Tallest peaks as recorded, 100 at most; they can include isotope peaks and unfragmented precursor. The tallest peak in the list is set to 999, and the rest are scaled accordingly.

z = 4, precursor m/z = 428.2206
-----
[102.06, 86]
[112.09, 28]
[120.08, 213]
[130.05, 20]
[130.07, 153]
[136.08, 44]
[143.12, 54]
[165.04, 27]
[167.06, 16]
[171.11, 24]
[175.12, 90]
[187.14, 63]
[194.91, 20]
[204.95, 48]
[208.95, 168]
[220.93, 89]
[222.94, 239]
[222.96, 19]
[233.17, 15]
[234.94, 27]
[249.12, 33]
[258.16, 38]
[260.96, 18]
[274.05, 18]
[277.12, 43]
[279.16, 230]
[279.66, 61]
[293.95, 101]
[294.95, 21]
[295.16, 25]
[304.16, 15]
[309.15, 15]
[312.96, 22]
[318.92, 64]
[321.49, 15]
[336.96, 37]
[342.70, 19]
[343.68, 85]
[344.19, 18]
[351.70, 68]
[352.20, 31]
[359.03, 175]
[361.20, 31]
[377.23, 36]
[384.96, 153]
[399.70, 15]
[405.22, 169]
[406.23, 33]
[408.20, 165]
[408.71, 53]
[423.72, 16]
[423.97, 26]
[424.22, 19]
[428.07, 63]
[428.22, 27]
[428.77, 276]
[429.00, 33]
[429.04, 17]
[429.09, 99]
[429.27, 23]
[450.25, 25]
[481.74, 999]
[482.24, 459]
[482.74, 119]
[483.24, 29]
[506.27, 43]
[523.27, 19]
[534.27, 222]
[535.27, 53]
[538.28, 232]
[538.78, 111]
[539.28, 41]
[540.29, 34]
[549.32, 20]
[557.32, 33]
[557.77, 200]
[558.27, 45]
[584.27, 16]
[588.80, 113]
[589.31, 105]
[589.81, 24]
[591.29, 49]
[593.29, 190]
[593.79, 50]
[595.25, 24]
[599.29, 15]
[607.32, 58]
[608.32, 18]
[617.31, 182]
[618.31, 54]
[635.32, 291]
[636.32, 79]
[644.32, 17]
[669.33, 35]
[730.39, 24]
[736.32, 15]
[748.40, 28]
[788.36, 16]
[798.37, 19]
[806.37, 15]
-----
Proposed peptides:
1) RTFETIFEEPRER, very high
Mass error: +0.0 ppm; Intensity explained: 61%; Source protein: Proline-rich protein 14 (PRR14, Q9BWN1); Taxon: Homo sapiens; Measured neutral mass: 1708.853 Da; Residues the ladder does not order: R1-T2, P10-R11
Marked peaks: 175.12 [y1]; 304.16 [y2]; 557.32 [y4]; 279.16 [y4²⁺]; 343.68 [y5²⁺]; 408.20 [y6²⁺]; 481.74 [y7²⁺]; 321.49 [y7³⁺]; 538.28 [y8²⁺]; 588.80 [y9²⁺]; 258.16 [b2]; 405.22 [b3]; 534.27 [b4]; 635.32 [b5]; 748.40 [b6]; 669.33 [y5-NH3]; 798.37 [y6-NH3]; 644.32 [y10-H2O²⁺]; 617.31 [b5-H2O]; 309.15 [b5-H2O²⁺]; 730.39 [b6-H2O]; 377.23 [a3]; 506.27 [a4]; 607.32 [a5]; 423.72 [precursor-H2O⁴⁺]; 423.97 [precursor-NH3⁴⁺]; 249.12 [internal TF]; 277.12 [internal FE]; 102.06 [immonium E]; 112.09 [immonium R-NH3]; 120.08 [immonium F]; 279.66 [y4²⁺+i]; 344.19 [y5²⁺+i]; 406.23 [b3+i]; 408.71 [y6²⁺+i]; 424.22 [precursor-NH3⁴⁺+i]; 482.24 [y7²⁺+i]; 482.74 [y7²⁺+2i]; 483.24 [y7²⁺+3i]; 535.27 [b4+i]; 538.78 [y8²⁺+i]; 539.28 [y8²⁺+2i]; 589.31 [y9²⁺+i]; 589.81 [y9²⁺+2i]; 608.32 [a5+i]; 618.31 [b5-H2O+i]; 636.32 [b5+i]

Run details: The sample comes from Homo sapiens. Sample details: strain: U2OS; material: cells; method: Q Exactive HF; fraction: F3. Digestion enzyme: trypsin. The peptide ions were fragmented by HCD.